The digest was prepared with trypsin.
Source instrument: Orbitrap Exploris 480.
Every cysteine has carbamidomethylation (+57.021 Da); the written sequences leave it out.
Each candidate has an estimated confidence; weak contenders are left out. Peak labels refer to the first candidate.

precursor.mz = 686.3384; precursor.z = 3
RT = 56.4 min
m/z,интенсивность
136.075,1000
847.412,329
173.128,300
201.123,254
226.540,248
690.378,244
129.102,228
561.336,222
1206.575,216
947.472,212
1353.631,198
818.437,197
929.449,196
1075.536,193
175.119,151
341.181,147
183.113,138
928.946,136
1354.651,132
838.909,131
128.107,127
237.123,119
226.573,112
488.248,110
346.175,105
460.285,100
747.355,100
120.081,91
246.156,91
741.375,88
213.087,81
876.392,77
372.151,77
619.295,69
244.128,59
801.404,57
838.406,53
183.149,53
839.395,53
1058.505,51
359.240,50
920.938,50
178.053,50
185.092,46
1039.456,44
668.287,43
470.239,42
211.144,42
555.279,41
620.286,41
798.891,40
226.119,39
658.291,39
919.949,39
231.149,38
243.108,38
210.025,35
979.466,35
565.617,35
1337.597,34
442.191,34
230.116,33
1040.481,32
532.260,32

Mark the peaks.
imm Y (136.075) | y14 2+ (847.412) | a2 (173.128) | b2 (201.123) | y6 (690.378) | y5 (561.336) | y10 (1206.575) | y8 (947.472) | y11 (1353.631) | y7 (818.437) | y15 2+ 13C (929.449) | y9 (1075.536) | y1 (175.119) | int PDK (341.181) | b2-H2O (183.113) | y15 2+ (928.946) | y14-NH3 2+ (838.909) | int PDKF (488.248) | b3-H2O (346.175) | y4 (460.285) | imm F (120.081) | y2 (246.156) | y12 2+ (741.375) | int PD (213.087) | int DK (244.128) | y7-NH3 (801.404) | y14-H2O 2+ (838.406) | y9-NH3 (1058.505) | y3 (359.240) | int PD-CO (185.092) | b10 2+ (620.286) | y13 2+ (798.891) | y15-H2O 2+ (919.949) | y16 2+ (979.466)

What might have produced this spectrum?
VTYPDKFMQEQETTIAR, confident

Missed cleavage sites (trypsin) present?
It contains 1, located after K6.

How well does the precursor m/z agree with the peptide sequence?
Taking 686.3385 as the calculated m/z, the error equals -0.1 ppm.

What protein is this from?
DUF3798 domain-containing protein (Ferpe_1690, H9UE05), residues 56 to 72.

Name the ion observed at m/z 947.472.
m/z 947.472: y8, the last 8 residues (EQETTIAR), charge 1+.